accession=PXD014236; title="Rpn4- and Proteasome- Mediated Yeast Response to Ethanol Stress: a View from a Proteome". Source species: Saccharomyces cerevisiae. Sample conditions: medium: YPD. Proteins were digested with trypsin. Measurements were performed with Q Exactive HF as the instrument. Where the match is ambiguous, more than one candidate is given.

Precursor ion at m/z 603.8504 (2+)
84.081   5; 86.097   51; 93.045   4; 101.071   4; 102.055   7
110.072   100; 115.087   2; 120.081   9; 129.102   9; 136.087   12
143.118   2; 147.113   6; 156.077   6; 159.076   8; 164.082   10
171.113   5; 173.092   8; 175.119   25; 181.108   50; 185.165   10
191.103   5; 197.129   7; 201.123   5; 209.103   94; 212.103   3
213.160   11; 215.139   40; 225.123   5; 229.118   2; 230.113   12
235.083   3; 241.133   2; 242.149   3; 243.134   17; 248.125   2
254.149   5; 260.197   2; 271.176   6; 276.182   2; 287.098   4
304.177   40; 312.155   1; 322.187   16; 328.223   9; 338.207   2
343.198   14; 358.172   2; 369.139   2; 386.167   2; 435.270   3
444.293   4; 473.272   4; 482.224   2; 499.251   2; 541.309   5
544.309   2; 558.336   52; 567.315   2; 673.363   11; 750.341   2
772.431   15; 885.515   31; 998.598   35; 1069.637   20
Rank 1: HAILVDNGVLR [99%]
PTMs: none; Precursor error: -1.5 ppm; Intensity explained: 70%; Bonds covered: 8 of 10; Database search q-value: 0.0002; Source protein: GMP synthase [glutamine-hydrolyzing] (GUA1, P38625); Residues: 252-262; Neutral mass: 1205.686 Da; Specificity: one end was not made by the enzyme
Identified fragments:
- Imm-L/I, 86.097
- Imm-H, 110.072
- y1, 175.119
- a2, 181.108
- internal LV-CO, 185.165
- b2, 209.103
- internal LV, 213.160
- y2-NH3, 271.176
- internal DNG, 287.098
- b3-H2O, 304.177
- b3, 322.187
- internal VDNG, 386.167
- b4, 435.270
- y4, 444.293
- y5-NH3, 541.309
- y5, 558.336
- y6, 673.363
- y7, 772.431
- y8, 885.515
- y9, 998.598
- y10, 1069.637